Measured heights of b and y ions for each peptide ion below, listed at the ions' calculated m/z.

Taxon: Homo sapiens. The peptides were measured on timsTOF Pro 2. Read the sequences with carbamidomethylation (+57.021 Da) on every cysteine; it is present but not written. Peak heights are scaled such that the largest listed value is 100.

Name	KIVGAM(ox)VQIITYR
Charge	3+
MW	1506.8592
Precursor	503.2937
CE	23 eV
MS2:
308.678: 56 b6²⁺ | 338.182: 62 y2 | 422.241: 62 b8²⁺ | 439.230: 57 y3 | 469.313: 59 b5 |
478.784: 61 b9²⁺ | 552.314: 70 y4 | 616.349: 45 b6 | 633.847: 58 y11²⁺ | 665.398: 100 y5 |
715.417: 72 b7 | 793.457: 44 y6 | 843.476: 65 b8 | 892.525: 37 y7
END

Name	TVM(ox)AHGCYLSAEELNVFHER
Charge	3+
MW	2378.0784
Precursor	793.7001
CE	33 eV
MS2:
441.220: 83 y3 | 556.255: 40 b5 | 588.289: 77 y4 | 613.276: 100 b6 | 687.357: 20 y5 |
733.308: 94 b13²⁺ | 801.400: 44 y6 | 980.952: 39 y16²⁺ | 1043.527: 42 y8 | 1049.454: 42 b9 |
1172.569: 55 y9
END

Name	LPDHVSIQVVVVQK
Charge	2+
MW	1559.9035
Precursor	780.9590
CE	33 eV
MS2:
374.240: 100 y3 | 463.230: 93 b4 | 562.298: 73 b5 | 572.377: 61 y5 | 762.414: 96 b7 |
799.504: 63 y7 | 999.620: 12 y9 | 1098.688: 46 y10 | 1187.678: 33 b11
END

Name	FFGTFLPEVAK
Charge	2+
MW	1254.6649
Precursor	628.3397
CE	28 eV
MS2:
295.144: 53 b2 | 543.314: 60 y5 | 656.398: 72 y6 | 803.466: 78 y7 | 904.514: 75 y8 |
961.535: 25 y9 | 1108.604: 58 y10 | 1109.567: 100 b10
END

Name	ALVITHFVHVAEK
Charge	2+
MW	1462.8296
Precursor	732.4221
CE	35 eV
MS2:
347.193: 51 y3 | 498.329: 55 b5 | 635.388: 53 b6 | 682.388: 47 y6 | 782.456: 59 b7 |
829.457: 100 y7 | 881.524: 31 b8 | 966.516: 24 y8 | 1067.563: 13 y9 | 1117.652: 27 b10 |
1180.647: 35 y10 | 1279.716: 74 y11
END

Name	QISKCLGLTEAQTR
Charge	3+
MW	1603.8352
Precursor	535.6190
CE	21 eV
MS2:
242.150: 87 b2 | 276.167: 45 y2 | 353.180: 84 y6²⁺ | 394.210: 70 b7²⁺ | 404.225: 41 y3 |
409.722: 57 y7²⁺ | 450.752: 65 b8²⁺ | 475.262: 42 y4 | 501.276: 54 b9²⁺ | 565.797: 67 b10²⁺ |
601.316: 40 b11²⁺ | 604.305: 32 y5 | 638.838: 73 y11²⁺ | 665.345: 56 b12²⁺ | 682.354: 69 y12²⁺ |
705.353: 100 y6 | 730.392: 43 b6 | 738.896: 60 y13²⁺ | 787.413: 49 b7 | 818.437: 61 y7 |
875.458: 30 y8 | 900.497: 30 b8 | 1001.545: 42 b9
END

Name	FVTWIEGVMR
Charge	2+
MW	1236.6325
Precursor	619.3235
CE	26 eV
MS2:
348.192: 87 b3 | 462.249: 69 y4 | 591.292: 54 y5 | 704.376: 7 y6 | 776.398: 68 b6 |
890.455: 47 y7 | 991.503: 100 y8
END

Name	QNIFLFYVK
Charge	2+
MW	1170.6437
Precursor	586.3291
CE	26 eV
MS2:
243.109: 56 b2 | 356.193: 63 b3 | 409.245: 41 y3 | 556.313: 100 y4 | 616.345: 50 b5 |
669.397: 85 y5 | 816.465: 59 y6 | 926.477: 5 b7 | 929.549: 37 y7
END

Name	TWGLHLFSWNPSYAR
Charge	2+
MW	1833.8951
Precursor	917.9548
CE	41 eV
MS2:
593.304: 17 y5 | 707.347: 25 y6 | 708.383: 35 b6 | 893.426: 61 y7 | 980.458: 100 y8 |
1127.527: 11 y9
END

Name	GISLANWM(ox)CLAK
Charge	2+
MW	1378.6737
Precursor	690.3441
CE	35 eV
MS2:
218.150: 62 y2 | 258.145: 100 b3 | 638.300: 21 y5 | 824.379: 41 y6 | 938.422: 28 y7 |
1009.459: 93 y8 | 1122.543: 34 y9
END

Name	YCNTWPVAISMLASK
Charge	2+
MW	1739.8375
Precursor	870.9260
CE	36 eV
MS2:
305.182: 26 y3 | 324.101: 23 b2 | 418.266: 26 y4 | 438.144: 34 b3 | 539.192: 49 b4 |
549.307: 30 y5 | 636.339: 52 y6 | 725.271: 54 b5 | 749.423: 14 y7 | 820.460: 12 y8 |
822.324: 19 b6 | 919.528: 17 y9 | 921.392: 18 b7 | 992.429: 17 b8 | 1016.581: 100 y10 |
1105.514: 16 b9 | 1192.546: 15 b10 | 1202.660: 19 y11 | 1303.708: 22 y12 | 1417.751: 14 y13 |
1507.707: 15 b13
END